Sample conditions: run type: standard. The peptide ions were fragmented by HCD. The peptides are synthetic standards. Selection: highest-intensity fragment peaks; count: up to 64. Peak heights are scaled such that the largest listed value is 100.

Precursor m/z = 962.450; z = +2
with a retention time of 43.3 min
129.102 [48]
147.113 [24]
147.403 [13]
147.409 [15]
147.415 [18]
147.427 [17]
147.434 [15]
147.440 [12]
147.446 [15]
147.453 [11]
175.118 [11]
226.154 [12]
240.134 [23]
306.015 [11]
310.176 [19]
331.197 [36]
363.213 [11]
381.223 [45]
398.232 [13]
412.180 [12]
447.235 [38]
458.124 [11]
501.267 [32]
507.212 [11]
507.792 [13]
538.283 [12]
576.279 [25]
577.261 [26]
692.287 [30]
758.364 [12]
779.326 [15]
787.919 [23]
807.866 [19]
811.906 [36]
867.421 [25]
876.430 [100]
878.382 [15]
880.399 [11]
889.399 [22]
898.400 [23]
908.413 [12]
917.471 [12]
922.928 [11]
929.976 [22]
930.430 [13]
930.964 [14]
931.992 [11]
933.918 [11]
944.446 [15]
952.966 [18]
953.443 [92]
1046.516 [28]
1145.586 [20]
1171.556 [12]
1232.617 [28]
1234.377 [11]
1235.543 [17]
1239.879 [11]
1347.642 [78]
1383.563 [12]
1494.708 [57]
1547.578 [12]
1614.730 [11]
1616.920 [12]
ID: GDEKFDSVEDIIEHYK, probability 99%
Mods: none
Calculated mass: 1922.8898 Da
Intensity explained: 57%
Bonds covered: 13 of 15
Precursor neutral mass: 1922.885 Da
Stretches of unproven order: G1-D2, D10-I11
Interpreted peaks:
129.102: y1-18
147.113: y1
310.176: y2
412.180: b4-18
447.235: y3
576.279: y4
577.261: b5
692.287: b6
779.326: b7
807.866: b14^2
811.906: y13^2
867.421: y14-18^2
876.430: y14^2
878.382: b8
880.399: b15-18^2
889.399: b15^2
917.471: y7
953.443: prec-18^2
1046.516: y8
1145.586: y9
1232.617: y10
1235.543: b11
1347.642: y11
1494.708: y12
1614.730: b14